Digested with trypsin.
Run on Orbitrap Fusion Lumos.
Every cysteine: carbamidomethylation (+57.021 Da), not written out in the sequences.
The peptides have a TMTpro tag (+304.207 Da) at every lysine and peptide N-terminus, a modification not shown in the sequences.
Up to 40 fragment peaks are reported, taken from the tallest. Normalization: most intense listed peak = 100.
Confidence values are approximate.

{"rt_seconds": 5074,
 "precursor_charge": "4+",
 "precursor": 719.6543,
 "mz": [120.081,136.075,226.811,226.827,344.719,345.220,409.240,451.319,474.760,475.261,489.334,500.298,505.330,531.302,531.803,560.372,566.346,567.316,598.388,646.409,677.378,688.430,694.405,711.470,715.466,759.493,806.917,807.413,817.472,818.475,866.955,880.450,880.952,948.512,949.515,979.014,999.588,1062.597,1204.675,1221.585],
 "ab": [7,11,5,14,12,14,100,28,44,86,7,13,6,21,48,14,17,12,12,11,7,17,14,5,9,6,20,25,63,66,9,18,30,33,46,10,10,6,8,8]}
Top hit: SLPIPNHYGVDDFPVIIQDK
ID confidence: strong, 90%
Next best: none in contention
Chemical formula: C121[13C]14H209N27[15N]4O37; Matched intensity: 22%; Backbone bonds with an ion: 7 of 19
Peak identities: 120.081 immonium F, 136.075 immonium Y, 451.319 y1, 505.330 b2, 566.346 y2, 677.378 y3-NH3, 694.405 y3, 715.466 b4, 806.917 b12 2+, 807.413 b12 2+ iso1, 880.450 b13 2+, 880.952 b13 2+ iso1